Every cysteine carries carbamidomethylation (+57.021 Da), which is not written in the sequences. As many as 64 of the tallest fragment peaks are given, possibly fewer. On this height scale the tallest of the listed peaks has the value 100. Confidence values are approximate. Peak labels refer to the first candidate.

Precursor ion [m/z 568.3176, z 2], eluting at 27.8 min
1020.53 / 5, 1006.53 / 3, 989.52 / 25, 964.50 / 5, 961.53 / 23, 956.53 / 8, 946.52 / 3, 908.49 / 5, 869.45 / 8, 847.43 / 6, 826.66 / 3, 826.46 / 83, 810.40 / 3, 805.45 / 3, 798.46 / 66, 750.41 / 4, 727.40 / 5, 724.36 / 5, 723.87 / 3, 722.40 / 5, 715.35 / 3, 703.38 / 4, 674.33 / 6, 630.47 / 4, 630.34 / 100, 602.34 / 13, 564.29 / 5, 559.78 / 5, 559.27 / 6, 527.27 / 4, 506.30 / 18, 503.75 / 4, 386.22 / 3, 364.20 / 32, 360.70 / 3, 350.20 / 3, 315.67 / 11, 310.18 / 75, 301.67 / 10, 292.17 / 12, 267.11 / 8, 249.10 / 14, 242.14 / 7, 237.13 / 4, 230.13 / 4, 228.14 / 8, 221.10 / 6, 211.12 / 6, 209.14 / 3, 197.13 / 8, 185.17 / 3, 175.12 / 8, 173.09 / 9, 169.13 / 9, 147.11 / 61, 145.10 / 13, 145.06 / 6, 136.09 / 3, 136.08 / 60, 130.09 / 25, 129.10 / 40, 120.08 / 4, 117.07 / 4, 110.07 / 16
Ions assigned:
m/z 630.34: b6
m/z 826.46: b8
m/z 310.18: y2
m/z 798.46: a8
m/z 147.11: y1
m/z 136.08: imm. Y
m/z 129.10: y1-H2O
m/z 364.20: b7(2+)
m/z 989.52: b9
m/z 130.09: y1-NH3
m/z 961.53: a9
m/z 506.30: y4
m/z 602.34: a6
m/z 292.17: y2-H2O
m/z 315.67: b6(2+)
m/z 169.13: internal-PV-CO
m/z 197.13: internal-PV
m/z 242.14: b5(2+)
m/z 211.12: b2-NH3
m/z 908.49: y8
m/z 120.08: imm. F
m/z 386.22: b4
Peptide: ARASPFPVYK
Confidence: firm, 99%
Modifications: none | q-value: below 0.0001 | Residues the ladder does not order: A1-R2, A3-S4

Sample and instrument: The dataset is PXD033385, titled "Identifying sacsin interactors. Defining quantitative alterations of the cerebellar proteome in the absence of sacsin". Species in the dataset: Homo sapiens and Mus musculus. Sample conditions: strain: C57BL/6; material: cerebellum; genotype: Sacs knockout; extract: whole tissue lysate (8 M urea); method: Orbitrap Exploris 480. Proteolytic enzyme: trypsin. Ions fragmented via HCD.